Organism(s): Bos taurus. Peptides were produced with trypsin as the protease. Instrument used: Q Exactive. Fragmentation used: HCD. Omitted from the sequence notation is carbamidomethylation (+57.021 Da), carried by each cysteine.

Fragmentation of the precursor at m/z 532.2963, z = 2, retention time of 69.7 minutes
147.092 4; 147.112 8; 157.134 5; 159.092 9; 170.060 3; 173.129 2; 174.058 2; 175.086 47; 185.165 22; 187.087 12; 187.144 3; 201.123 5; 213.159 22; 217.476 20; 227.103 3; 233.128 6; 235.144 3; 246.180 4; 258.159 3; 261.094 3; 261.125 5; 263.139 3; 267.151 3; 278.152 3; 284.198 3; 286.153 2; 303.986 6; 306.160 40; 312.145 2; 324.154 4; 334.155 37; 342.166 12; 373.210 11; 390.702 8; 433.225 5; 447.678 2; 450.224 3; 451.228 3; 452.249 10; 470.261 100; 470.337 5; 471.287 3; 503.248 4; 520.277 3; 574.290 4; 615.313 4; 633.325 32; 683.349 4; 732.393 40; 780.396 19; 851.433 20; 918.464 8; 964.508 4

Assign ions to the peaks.
147.112: y1; 278.152: y2; 520.277: y4; 683.349: y5; 780.396: y6; 390.702: y6++; 851.433: y7; 964.508: y8; 213.159: b2; 284.198: b3; 261.125: y2-NH3; 503.248: y4-NH3; 185.165: a2

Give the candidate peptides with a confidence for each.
{"VLAPYLEMK": 0.99}
Probable co-eluting peptide: FWVYPPEK (2+, m/z 533.27): 334.155: b2; 373.210: y3; 433.225: b3; 470.261: y4; 633.325: y5; 732.393: y6